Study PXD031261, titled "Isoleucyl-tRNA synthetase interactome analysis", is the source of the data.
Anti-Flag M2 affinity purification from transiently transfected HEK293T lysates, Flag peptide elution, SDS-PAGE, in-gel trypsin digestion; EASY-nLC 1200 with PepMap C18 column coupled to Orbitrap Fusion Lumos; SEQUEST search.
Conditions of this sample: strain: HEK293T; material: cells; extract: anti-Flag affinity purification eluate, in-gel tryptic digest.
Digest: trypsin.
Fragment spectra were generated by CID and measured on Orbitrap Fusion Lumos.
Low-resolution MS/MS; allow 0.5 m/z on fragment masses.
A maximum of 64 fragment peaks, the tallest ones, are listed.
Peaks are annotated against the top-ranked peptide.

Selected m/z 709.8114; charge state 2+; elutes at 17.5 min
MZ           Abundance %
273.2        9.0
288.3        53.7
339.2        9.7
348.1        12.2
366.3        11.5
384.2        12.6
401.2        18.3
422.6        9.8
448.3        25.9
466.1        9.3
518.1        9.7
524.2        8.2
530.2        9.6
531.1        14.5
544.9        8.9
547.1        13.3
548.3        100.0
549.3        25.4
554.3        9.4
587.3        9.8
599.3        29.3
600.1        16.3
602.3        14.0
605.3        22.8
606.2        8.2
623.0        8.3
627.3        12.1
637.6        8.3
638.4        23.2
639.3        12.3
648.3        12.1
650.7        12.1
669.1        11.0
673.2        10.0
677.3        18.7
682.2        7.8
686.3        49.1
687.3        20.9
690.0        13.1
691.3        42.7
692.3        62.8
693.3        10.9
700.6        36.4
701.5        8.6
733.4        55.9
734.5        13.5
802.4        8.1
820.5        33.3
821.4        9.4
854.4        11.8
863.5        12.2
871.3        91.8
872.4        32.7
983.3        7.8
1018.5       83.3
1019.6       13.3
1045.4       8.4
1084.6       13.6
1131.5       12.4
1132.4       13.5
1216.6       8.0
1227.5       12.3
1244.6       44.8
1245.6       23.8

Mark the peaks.
y2 +LR 288.3, y3 +C[Carbamidomethyl] 448.3, y4 +C[Trioxidation] 599.3, y5 +S 686.3, y7 +GQ 871.3, y8 +F 1018.5, b3 +KGS 273.2, b4 +Q 401.2, b5 +F 548.3, b6 +G 605.3, b7 +Q 733.4, b8 +S 820.5, b10 +C[Trioxidation]C[Carbamidomethyl] 1131.5, b11 +L 1244.6, y7-17 854.4, b4-17 384.2, b5-18 530.2, b6-18 587.3, b8-18 802.4, b11-17 1227.5, parent-18(2+) 700.6, b5 iso1 549.3, b6 iso1 606.2, y5 iso1 687.3, b7 iso1 734.5, b8 iso1 821.4, y7 iso1 872.4, y8 iso1 1019.6, b11 iso1 1245.6

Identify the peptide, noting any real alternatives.
KGSQFGQSC[Trioxidation]C[Carbamidomethyl]LR
Assignment confidence: highly likely

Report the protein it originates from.
Bifunctional glutamate/proline--tRNA ligase (EPRS1, P07814), residues 328 to 339.

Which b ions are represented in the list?
b3, b4, b5, b6, b7, b8, b10 and b11.